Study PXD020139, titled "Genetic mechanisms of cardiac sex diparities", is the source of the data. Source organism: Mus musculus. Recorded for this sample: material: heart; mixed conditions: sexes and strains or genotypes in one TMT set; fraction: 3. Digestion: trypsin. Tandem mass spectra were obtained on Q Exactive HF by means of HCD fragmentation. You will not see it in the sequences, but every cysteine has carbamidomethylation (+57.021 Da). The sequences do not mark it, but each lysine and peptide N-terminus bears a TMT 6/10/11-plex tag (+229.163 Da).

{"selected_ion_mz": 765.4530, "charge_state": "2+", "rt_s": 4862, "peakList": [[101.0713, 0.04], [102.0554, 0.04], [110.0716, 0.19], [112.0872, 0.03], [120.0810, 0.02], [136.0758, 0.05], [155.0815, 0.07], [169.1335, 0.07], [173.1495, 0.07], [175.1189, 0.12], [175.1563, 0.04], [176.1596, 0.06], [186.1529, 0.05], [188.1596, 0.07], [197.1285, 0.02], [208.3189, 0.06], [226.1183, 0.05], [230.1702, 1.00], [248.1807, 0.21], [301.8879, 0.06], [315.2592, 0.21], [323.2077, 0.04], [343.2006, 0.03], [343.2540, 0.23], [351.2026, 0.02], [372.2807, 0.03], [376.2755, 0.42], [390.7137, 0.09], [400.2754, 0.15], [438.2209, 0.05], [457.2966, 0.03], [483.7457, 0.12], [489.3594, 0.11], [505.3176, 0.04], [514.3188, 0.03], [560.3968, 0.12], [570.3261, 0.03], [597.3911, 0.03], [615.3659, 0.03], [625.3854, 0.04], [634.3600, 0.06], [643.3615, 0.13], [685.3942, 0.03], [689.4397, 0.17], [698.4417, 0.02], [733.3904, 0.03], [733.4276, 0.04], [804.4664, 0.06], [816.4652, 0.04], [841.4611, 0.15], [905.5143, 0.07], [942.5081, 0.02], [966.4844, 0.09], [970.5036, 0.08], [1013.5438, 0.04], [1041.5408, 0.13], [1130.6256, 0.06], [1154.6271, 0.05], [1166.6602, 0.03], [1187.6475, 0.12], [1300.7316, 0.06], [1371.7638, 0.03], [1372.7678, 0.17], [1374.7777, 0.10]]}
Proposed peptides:
* LGPQTDEAIK: 99%
Elemental formula: C62[13C]8H118N14[15N]2O21
Backbone bonds with an ion: 8 of 9
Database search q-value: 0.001
Protein match: Ferrochelatase, mitochondrial (Fech, P22315)
Neutral mass: 1528.891 Da
Stretches of unproven order: P3-Q4
Fragment assignments: intact tag (230.1702), y1 (376.2755), b1 (343.2540), a1 (315.2592), y4 (689.4397), b2 (400.2754), b6 (841.4611), b8 (1041.5408), y3 (560.3968), y9 (1187.6475), y2 (489.3594), b7 (970.5036), y6 (905.5143), y8 (1130.6256), y5 (804.4664), b9 (1154.6271), b4 (625.3854), a8 (1013.5438), immonium E (102.0554), immonium Q (101.0713), a4 (597.3911), a2 (372.2807), a7 (942.5081)